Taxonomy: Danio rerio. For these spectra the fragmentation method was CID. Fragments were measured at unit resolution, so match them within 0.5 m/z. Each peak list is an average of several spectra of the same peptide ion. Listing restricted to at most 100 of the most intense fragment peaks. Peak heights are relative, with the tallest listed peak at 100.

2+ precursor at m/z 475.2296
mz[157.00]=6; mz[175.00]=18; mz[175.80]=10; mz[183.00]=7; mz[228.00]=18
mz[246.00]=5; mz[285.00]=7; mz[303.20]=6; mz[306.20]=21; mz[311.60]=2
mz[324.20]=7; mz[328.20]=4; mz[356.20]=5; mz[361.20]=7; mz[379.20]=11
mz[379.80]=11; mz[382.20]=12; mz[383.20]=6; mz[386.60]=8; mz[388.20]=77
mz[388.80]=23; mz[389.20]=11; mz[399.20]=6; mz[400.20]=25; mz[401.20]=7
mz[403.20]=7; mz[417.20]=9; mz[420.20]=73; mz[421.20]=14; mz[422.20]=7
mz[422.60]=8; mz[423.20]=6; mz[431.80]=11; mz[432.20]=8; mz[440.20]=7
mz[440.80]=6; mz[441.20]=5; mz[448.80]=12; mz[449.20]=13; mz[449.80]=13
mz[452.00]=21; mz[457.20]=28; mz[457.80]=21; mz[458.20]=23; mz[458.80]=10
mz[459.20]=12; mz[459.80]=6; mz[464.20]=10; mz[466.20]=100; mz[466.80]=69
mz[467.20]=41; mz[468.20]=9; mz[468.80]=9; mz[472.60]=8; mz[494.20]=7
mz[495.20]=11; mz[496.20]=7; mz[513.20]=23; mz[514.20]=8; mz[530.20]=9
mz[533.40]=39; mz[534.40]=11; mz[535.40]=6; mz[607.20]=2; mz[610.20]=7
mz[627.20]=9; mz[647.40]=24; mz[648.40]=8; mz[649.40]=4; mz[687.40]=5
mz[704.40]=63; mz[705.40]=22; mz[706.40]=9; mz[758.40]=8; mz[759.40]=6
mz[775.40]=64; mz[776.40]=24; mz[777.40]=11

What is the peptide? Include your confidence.
1. SSAGNLNMR | 0.99

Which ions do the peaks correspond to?
precursor-18^2 (466.20), y(7)^2 (388.20), y(3) (420.20), y(7) (775.40), y(6) (704.40), y(4) (533.40), b(5)-17 (400.20), y(7) 13C (776.40), y(5) (647.40), y(6) 13C (705.40), y(2) (306.20), b(2) or y(1) (175.00), y(3) 13C (421.20), y(8)^2 (431.80), y(4) 13C (534.40), b(6) (530.20), b(5) (417.20), y(5) 13C (648.40), y(3)-17 (403.20), b(5)-17 13C (401.20), y(5)^2 (324.20), b(5)-18 (399.20), b(4) (303.20), y(6)-17 (687.40)

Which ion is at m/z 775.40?
The peak at m/z 775.40 is y(7): the last 7 residues (AGNLNMR), charge 1+.

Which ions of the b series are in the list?
b4, b5 and b6.

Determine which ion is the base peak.
m/z 466.20 is labelled precursor-18^2, which refers to the whole peptide after loss of water.